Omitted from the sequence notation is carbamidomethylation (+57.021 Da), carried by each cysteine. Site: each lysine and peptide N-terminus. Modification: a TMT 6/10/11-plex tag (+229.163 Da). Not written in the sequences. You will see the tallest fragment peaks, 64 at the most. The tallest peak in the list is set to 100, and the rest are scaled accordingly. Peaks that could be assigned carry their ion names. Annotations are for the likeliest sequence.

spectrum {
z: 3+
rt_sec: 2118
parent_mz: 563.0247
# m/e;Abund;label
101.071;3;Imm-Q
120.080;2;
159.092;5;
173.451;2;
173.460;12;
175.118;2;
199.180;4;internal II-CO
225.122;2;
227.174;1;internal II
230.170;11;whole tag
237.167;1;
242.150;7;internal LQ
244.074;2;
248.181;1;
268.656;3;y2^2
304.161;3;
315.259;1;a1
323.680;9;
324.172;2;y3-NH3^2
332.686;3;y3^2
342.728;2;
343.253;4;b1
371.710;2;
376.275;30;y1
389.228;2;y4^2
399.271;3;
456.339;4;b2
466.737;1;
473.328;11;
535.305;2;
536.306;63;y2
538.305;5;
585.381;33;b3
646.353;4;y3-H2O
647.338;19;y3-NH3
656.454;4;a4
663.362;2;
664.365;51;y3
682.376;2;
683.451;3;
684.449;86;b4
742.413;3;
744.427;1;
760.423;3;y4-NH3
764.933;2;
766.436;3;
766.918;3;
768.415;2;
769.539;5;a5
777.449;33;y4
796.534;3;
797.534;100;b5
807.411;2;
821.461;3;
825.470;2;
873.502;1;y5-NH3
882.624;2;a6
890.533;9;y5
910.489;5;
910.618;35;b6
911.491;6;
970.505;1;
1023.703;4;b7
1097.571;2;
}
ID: LLEVIILQCK
ID confidence: very high, 99%
Theoretical neutral mass: 1686.0519 Da | Explained intensity: 83% | Backbone bonds with an ion: 9 of 9 | Observed mass: 1686.052 Da

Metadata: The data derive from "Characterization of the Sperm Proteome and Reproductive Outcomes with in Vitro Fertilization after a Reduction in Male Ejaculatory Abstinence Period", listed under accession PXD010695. Sample organism: Homo sapiens. Sample conditions: material: sperm from semen; clinical group: normal. Enzyme used for proteolysis: trypsin. Fragmentation: HCD; instrument: Orbitrap Fusion.